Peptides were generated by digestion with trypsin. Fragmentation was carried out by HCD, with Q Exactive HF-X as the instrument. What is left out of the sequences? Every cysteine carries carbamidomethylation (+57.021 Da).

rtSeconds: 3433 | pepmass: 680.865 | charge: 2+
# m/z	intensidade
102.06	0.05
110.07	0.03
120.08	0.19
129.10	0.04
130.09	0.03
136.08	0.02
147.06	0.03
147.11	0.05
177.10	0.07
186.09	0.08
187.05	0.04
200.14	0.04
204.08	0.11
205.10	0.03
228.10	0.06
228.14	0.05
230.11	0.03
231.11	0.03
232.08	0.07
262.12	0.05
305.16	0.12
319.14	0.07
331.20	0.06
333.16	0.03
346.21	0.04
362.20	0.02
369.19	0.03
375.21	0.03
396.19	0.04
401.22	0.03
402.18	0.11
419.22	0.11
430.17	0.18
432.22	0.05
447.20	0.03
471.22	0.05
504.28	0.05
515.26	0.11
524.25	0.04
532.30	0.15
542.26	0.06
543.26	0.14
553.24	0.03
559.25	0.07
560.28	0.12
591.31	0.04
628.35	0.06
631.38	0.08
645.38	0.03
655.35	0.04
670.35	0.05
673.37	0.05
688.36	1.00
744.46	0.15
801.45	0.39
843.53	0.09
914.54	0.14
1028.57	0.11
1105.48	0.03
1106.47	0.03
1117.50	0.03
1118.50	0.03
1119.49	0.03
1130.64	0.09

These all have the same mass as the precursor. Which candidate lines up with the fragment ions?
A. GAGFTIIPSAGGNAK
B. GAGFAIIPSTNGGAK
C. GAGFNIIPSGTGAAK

Option: C; peptide: GAGFNIIPSGTGAAK. b and y ions with a match: 4 for A, 4 for B and 13 for C.

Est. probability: 99%
Peak identities:
120.08	imm. F
129.10	y1-H2O
130.09	y1-NH3
147.11	y1
177.10	int. GF-CO
186.09	b3
200.14	y2-H2O
205.10	int. GF
228.14	int. NI
230.11	int. TGA
262.12	int. FN
305.16	a4
319.14	int. GFN
333.16	b4
346.21	y4
375.21	int. FNI
430.17	b5-NH3
432.22	int. GFNI
447.20	b5
471.22	int. PSGTGA
504.28	y6
543.26	b6-NH3
560.28	b6
591.31	y7
645.38	a7
670.35	y8-H2O
673.37	b7
688.36	y8
801.45	y9
914.54	y10
1028.57	y11